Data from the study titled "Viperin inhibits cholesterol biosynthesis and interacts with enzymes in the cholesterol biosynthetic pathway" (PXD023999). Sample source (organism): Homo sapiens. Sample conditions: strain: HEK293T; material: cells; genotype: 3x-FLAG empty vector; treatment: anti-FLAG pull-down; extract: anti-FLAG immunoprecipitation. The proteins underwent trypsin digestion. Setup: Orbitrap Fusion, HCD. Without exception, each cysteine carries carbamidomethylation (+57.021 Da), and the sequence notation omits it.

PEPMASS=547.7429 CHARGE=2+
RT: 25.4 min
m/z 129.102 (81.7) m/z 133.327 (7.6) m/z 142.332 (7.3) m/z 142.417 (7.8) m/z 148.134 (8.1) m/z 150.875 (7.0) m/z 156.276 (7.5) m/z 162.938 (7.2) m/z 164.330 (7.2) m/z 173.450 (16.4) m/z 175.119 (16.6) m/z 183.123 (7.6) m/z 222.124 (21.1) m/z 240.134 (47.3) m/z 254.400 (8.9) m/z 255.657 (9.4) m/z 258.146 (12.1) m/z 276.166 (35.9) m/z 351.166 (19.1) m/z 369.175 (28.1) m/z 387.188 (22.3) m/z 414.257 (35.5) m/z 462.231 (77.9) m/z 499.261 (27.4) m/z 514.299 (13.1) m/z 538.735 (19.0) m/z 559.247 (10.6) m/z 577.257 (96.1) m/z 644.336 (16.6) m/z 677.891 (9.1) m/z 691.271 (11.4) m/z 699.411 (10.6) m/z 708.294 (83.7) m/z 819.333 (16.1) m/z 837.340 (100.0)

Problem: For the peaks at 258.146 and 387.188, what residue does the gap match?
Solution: Gap 129.042: glutamate (E), residue mass 129.043.

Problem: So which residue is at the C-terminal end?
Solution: Arginine (R)

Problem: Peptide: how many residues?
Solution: Length: 9 residues.

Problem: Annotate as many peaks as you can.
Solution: 175.12 -> y1 +R; 276.17 -> y2 +T; 462.23 -> y4 +GE; 577.26 -> y5 +N(+0.98); 708.29 -> y6 +M; 837.34 -> y7 +E; 258.15 -> b2 +EK; 387.19 -> b3 +E; 559.25 -> y5-H2O; 691.27 -> y6-NH3; 240.13 -> b2-H2O; 369.18 -> b3-H2O; 538.74 -> p-H2O(2+)

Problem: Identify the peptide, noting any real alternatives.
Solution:
* EKEMN(+0.98)GETR (secure)

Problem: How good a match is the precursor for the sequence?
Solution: Using the theoretical m/z of 547.7428, one obtains an error of +0.2 ppm.